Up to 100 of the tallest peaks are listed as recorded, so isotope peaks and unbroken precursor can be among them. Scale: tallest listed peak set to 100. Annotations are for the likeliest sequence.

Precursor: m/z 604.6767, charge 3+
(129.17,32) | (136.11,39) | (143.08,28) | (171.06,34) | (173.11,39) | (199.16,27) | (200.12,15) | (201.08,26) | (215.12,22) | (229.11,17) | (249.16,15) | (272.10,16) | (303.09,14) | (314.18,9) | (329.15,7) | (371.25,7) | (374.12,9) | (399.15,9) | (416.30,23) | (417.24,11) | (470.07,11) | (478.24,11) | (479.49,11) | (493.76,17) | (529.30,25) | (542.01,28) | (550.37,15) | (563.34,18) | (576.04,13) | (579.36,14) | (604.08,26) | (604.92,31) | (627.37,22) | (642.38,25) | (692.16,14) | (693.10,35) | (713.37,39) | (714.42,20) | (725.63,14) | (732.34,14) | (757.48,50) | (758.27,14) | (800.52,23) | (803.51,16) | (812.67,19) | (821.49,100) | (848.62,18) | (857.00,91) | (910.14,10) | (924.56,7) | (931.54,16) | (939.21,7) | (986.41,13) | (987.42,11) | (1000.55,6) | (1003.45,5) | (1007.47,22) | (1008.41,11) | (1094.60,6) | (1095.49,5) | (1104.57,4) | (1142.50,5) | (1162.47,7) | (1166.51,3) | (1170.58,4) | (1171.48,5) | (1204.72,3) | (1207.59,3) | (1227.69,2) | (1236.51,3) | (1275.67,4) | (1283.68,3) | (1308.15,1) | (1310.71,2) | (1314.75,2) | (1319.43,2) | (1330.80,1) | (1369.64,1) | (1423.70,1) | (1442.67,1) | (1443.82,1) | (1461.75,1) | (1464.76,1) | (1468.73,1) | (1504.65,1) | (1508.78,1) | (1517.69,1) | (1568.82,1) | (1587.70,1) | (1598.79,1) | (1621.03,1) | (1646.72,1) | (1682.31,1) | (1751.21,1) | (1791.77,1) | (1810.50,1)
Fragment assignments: none
Proposed peptides: unassigned
Measured neutral mass: 1811.008 Da

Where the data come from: Digestion protease: trypsin. Fragmentation was carried out by HCD, with Orbitrap Fusion as the instrument. The fragment scans are low resolution (about ±0.5 m/z).